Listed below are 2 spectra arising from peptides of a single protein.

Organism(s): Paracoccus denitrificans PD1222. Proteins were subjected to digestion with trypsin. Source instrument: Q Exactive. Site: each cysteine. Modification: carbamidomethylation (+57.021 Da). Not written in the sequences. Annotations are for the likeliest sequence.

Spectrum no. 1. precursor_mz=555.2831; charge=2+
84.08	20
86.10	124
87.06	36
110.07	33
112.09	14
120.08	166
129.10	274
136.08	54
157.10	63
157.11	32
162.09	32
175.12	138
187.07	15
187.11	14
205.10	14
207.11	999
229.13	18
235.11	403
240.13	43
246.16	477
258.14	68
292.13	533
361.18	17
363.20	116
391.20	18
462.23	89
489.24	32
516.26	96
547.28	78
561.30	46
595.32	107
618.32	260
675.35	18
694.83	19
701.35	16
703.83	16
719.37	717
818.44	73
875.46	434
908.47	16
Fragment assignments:
175.12: y1
246.16: y2
361.18: y3
462.23: y4
561.30: y5
618.32: y6
719.37: y7
818.44: y8
875.46: y9
235.11: b2
292.13: b3
391.20: b4
157.11: y1-H2O
229.13: y2-NH3
207.11: a2
363.20: a4
129.10: int(GV-CO)
157.10: int(GV)
187.07: int(DA)
205.10: int(FG)
240.13: int(GVT-H2O)
258.14: int(GVT)
112.09: immonium R-NH3
120.08: immonium F
Peptide: SFGVTGVTDAR
Match probability: 0.99

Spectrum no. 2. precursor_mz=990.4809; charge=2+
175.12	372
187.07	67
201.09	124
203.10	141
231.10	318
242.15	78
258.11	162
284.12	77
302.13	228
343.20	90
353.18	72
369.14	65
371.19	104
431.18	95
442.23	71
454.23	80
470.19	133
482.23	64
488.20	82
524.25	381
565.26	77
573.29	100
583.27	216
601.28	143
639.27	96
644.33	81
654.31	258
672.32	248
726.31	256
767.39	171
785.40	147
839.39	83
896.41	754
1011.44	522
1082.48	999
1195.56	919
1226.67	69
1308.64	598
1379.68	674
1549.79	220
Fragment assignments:
175.12: y1
524.25: y4
639.27: y5
726.31: y6
839.39: y7
896.41: y8
1011.44: y9
1082.48: y10
1195.56: y11
1308.64: y12
1379.68: y13
1549.79: y15
231.10: b2
302.13: b3
431.18: b4
488.20: b5
601.28: b6
672.32: b7
785.40: b8
284.12: b3-H2O
470.19: b5-H2O
583.27: b6-H2O
654.31: b7-H2O
767.39: b8-H2O
203.10: a2
573.29: a6
644.33: a7
187.07: int(EG)
201.09: int(EA)
242.15: int(GLA)
258.11: int(AEG)
371.19: int(AEGL)
Peptide: TEAEGLALLADGLSDSFDR
Match probability: 0.99

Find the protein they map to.
KpsF/GutQ family protein (Pden_2608, A1B5A1).

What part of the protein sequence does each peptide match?
TEAEGLALLADGLSDSFDR (14-32), SFGVTGVTDAR (225-235).

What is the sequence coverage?
A total of 30 of 315 residues (10%).